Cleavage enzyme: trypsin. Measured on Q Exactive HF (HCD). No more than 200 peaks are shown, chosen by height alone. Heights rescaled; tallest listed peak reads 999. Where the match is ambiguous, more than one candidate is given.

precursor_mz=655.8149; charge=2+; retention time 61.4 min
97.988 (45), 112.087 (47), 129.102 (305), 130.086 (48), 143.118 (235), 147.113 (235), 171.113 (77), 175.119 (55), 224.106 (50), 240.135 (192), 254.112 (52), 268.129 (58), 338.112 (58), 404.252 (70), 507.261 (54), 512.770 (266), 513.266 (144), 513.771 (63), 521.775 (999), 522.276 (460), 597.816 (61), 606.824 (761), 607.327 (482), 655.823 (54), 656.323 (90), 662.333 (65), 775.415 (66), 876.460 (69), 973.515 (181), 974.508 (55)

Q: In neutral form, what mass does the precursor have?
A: 1309.615 Da, where the mass equals 2 times (m/z − 1.00728).

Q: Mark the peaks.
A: y9-98^2 521.775, parent-98^2 606.824, parent-98^2 isotope 607.327, y9-98^2 isotope 522.276, y1-18 129.102, a2 143.118, y1 147.113, b3-98 240.135, y8 973.515, b2 171.113, y3 404.252, y7 876.460, y6 775.415, y5 662.333, b3 338.112, y1-17 130.086

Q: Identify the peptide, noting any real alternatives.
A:
* AVS(ph)PTLEEKEK (prob. 0.99)

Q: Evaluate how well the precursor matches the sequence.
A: The theoretical m/z is 655.8156, which gives an error of -1.1 ppm.

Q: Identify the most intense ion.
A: That's y9-98^2 at m/z 521.775, in other words the last 9 residues (SPTLEEKEK), charge 2+ after loss of phosphoric acid.